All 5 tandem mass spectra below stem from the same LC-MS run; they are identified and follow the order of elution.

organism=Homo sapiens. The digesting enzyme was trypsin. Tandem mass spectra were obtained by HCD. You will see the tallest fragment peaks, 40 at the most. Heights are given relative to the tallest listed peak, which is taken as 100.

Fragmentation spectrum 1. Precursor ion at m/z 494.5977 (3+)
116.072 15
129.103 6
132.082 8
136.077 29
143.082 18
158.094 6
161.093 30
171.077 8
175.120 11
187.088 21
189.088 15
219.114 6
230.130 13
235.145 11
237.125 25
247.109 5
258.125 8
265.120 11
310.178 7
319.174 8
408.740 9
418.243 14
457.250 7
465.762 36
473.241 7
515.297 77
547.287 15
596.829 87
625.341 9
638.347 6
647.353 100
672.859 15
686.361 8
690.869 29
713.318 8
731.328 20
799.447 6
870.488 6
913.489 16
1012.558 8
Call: TSTYVNLREVSGR (confidence 99%)
Chemical formula: C62H104N20O22 | Precursor mass error: +5.3 ppm | Share of listed intensity explained: 76% | Bond coverage: 10 of 12 | Organism: Homo sapiens
Fragment annotation:
116.072 15 unassigned
129.103 6 unassigned
132.082 8 unassigned
136.077 29 imm(Y)
143.082 18 unassigned
158.094 6 y1-NH3
161.093 30 a2
171.077 8 b2-H2O
175.120 11 y1
187.088 21 unassigned
189.088 15 b2
219.114 6 unassigned
230.130 13 unassigned
235.145 11 unassigned
237.125 25 internal TY-CO
247.109 5 internal TY-H2O
258.125 8 unassigned
265.120 11 internal TY
310.178 7 unassigned
319.174 8 y3
408.740 9 y7(2+)
418.243 14 y4
457.250 7 y8-NH3(2+)
465.762 36 y8(2+)
473.241 7 unassigned
515.297 77 y9(2+)
547.287 15 y5
596.829 87 y10(2+)
625.341 9 unassigned
638.347 6 y11-H2O(2+)
647.353 100 y11(2+)
672.859 15 unassigned
686.361 8 y6-NH3
690.869 29 y12(2+)
713.318 8 unassigned
731.328 20 unassigned
799.447 6 y7-NH3
870.488 6 unassigned
913.489 16 y8-NH3
1012.558 8 y9-NH3

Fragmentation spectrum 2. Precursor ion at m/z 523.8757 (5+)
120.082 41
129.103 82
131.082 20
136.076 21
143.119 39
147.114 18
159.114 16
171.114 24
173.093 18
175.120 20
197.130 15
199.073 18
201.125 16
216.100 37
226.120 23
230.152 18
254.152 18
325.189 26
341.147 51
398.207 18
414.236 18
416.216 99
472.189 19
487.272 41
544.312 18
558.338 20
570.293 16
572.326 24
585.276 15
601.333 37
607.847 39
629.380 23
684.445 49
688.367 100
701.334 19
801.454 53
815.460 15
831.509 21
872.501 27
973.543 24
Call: TKPQDMISAGGESVAGITAISGKPGDK (confidence 90%)
Chemical formula: C110H187N31O40S | Precursor mass error: +5.7 ppm | Share of listed intensity explained: 70% | Bond coverage: 12 of 26 | Organism: Homo sapiens
Fragment annotation:
120.082 41 unassigned
129.103 82 y1-H2O
131.082 20 unassigned
136.076 21 unassigned
143.119 39 internal VA-CO
147.114 18 y1
159.114 16 unassigned
171.114 24 internal VA
173.093 18 internal TA
175.120 20 unassigned
197.130 15 unassigned
199.073 18 unassigned
201.125 16 internal IS
216.100 37 internal SAG
226.120 23 internal PQ
230.152 18 b2
254.152 18 unassigned
325.189 26 unassigned
341.147 51 internal PQD
398.207 18 y4-H2O
414.236 18 unassigned
416.216 99 y4
472.189 19 internal PQDM
487.272 41 y10(2+)
544.312 18 y5
558.338 20 unassigned
570.293 16 b5
572.326 24 y12(2+)
585.276 15 internal PQDMI
601.333 37 y6
607.847 39 y13(2+)
629.380 23 unassigned
684.445 49 unassigned
688.367 100 y7
701.334 19 b6
801.454 53 y8
815.460 15 unassigned
831.509 21 unassigned
872.501 27 unassigned
973.543 24 y10

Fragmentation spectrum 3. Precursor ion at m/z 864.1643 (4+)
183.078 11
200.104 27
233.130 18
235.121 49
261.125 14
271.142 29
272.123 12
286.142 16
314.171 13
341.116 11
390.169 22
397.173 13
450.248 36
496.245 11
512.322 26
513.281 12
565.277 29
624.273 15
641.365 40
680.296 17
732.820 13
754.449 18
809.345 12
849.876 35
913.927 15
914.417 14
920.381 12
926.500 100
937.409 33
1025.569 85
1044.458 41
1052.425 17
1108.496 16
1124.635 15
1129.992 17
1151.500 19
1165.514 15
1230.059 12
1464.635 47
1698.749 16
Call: KAQALEIGDVVAGNPYEPHPSEVDQEDDQFR (confidence 99%)
Chemical formula: C149H225N41O54 | Precursor mass error: +4.6 ppm | Share of listed intensity explained: 88% | Bond coverage: 17 of 30 | Organism: Homo sapiens
Fragment annotation:
183.078 11 unassigned
200.104 27 internal AQ
233.130 18 internal PY-CO
235.121 49 internal PH
261.125 14 internal PY
271.142 29 internal AQA
272.123 12 internal GDV
286.142 16 internal IGD
314.171 13 internal ALE
341.116 11 unassigned
390.169 22 internal PYE
397.173 13 unassigned
450.248 36 y3
496.245 11 unassigned
512.322 26 b5
513.281 12 b10(2+)
565.277 29 y4
624.273 15 unassigned
641.365 40 b6
680.296 17 y5
732.820 13 y12(2+)
754.449 18 b7
809.345 12 y6
849.876 35 y14(2+)
913.927 15 unassigned
914.417 14 unassigned
920.381 12 y7-NH3
926.500 100 b9
937.409 33 y7
1025.569 85 b10
1044.458 41 y17(2+)
1052.425 17 y8
1108.496 16 unassigned
1124.635 15 b11
1129.992 17 y19(2+)
1151.500 19 y9
1165.514 15 y20(2+)
1230.059 12 unassigned
1464.635 47 y12
1698.749 16 y14

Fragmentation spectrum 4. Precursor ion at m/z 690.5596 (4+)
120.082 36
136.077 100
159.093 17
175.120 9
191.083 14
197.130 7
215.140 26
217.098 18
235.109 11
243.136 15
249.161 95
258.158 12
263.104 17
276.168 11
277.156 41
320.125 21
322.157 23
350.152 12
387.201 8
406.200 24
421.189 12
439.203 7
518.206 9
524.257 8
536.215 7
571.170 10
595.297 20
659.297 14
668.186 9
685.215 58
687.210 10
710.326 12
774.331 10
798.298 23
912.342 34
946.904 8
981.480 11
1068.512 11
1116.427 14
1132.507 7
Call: YLEIYWETDYNHSGTIDAHEM(ox)R (confidence 90%)
Chemical formula: C122H171N31O41S | Precursor mass error: +4.5 ppm | Share of listed intensity explained: 61% | Bond coverage: 7 of 21 | Organism: Homo sapiens
Fragment annotation:
120.082 36 unassigned
136.077 100 imm(Y)
159.093 17 imm(W)
175.120 9 y1
191.083 14 unassigned
197.130 7 internal TI-H2O
215.140 26 internal TI
217.098 18 y3-H2O(2+)
235.109 11 unassigned
243.136 15 internal LE
249.161 95 a2
258.158 12 y2-CH4SO
263.104 17 unassigned
276.168 11 unassigned
277.156 41 b2
320.125 21 unassigned
322.157 23 y2
350.152 12 internal YW
387.201 8 y3-CH4SO
406.200 24 b3
421.189 12 unassigned
439.203 7 unassigned
518.206 9 unassigned
524.257 8 unassigned
536.215 7 unassigned
571.170 10 unassigned
595.297 20 y5-CH4SO
659.297 14 y5
668.186 9 unassigned
685.215 58 unassigned
687.210 10 unassigned
710.326 12 y6-CH4SO
774.331 10 y6
798.298 23 unassigned
912.342 34 unassigned
946.904 8 unassigned
981.480 11 y9-CH4SO
1068.512 11 y10-CH4SO
1116.427 14 unassigned
1132.507 7 y10

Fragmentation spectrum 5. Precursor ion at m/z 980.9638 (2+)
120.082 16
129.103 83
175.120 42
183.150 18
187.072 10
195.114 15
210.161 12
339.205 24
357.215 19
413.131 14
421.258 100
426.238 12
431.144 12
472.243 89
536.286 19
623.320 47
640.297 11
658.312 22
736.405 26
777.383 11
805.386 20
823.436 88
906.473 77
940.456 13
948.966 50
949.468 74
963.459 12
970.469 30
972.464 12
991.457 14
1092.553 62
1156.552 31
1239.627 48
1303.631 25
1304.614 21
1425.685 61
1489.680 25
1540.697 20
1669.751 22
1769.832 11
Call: KVEDGEFWM(ox)SLSDFVR (confidence 99%)
Chemical formula: C88H129N21O28S | Precursor mass error: +4.8 ppm | Share of listed intensity explained: 81% | Bond coverage: 11 of 15 | Organism: Homo sapiens
Fragment annotation:
120.082 16 imm(F)
129.103 83 unassigned
175.120 42 y1
183.150 18 unassigned
187.072 10 internal GE
195.114 15 unassigned
210.161 12 b2-H2O
339.205 24 b3-H2O
357.215 19 b3
413.131 14 unassigned
421.258 100 y3
426.238 12 unassigned
431.144 12 internal EDGE
472.243 89 b4
536.286 19 y4
623.320 47 y5
640.297 11 b6-H2O
658.312 22 b6
736.405 26 y6
777.383 11 unassigned
805.386 20 unassigned
823.436 88 y7
906.473 77 y8-CH4SO
940.456 13 unassigned
948.966 50 prec-CH4SO(2+)
949.468 74 prec-CH4SO(2+) isotope
963.459 12 a8
970.469 30 y8
972.464 12 unassigned
991.457 14 b8
1092.553 62 y9-CH4SO
1156.552 31 y9
1239.627 48 y10-CH4SO
1303.631 25 y10
1304.614 21 unassigned
1425.685 61 y12-CH4SO
1489.680 25 y12
1540.697 20 unassigned
1669.751 22 y14-CH4SO
1769.832 11 unassigned